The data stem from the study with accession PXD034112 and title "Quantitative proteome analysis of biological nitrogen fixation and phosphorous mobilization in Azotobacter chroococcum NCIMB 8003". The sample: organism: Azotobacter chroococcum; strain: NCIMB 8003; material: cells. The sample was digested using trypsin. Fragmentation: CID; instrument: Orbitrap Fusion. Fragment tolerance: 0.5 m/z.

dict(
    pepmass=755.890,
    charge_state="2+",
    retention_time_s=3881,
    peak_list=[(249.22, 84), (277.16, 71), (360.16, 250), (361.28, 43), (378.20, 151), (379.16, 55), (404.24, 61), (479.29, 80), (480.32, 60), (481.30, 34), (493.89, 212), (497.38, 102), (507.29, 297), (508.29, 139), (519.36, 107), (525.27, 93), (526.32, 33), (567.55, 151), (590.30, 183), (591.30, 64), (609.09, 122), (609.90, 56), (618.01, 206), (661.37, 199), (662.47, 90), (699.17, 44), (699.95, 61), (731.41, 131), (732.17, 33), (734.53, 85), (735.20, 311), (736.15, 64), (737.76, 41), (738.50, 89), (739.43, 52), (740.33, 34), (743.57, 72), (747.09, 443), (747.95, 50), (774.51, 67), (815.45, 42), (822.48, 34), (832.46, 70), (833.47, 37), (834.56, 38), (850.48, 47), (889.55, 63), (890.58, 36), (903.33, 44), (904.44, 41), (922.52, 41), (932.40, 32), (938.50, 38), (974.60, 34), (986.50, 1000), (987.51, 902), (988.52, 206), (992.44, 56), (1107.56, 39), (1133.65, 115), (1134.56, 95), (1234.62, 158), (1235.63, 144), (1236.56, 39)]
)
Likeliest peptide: LYTFPDLAADTQR [99%]
PTMs: none; Theoretical neutral mass: 1509.7464 Da; Matched intensity: 62%; Cleavages seen: 9 of 12; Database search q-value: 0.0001; Stretches of unproven order: L1-Y2, T11-R13
Fragment matches: {"249.22": "a2", "277.16": "b2", "360.16": "b3-H2O", "361.28": "b3-H2O M+1", "378.20": "b3", "379.16": "b3 M+1", "404.24": "y3", "493.89": "y9(2+)", "497.38": "a4", "507.29": "b4-H2O", "519.36": "y4", "525.27": "b4", "526.32": "b4 M+1", "567.55": "y10(2+)", "590.30": "y5", "591.30": "y5 M+1", "618.01": "y11(2+)", "661.37": "y6", "662.47": "y6 M+1", "747.09": "p-H2O(2+)", "774.51": "y7", "822.48": "a7", "832.46": "b7-H2O", "833.47": "b7-H2O M+1", "850.48": "b7", "889.55": "y8", "890.58": "y8 M+1", "974.60": "b9-H2O", "986.50": "y9", "992.44": "b9", "1107.56": "b10", "1133.65": "y10", "1134.56": "y10 M+1", "1234.62": "y11", "1235.63": "y11 M+1"}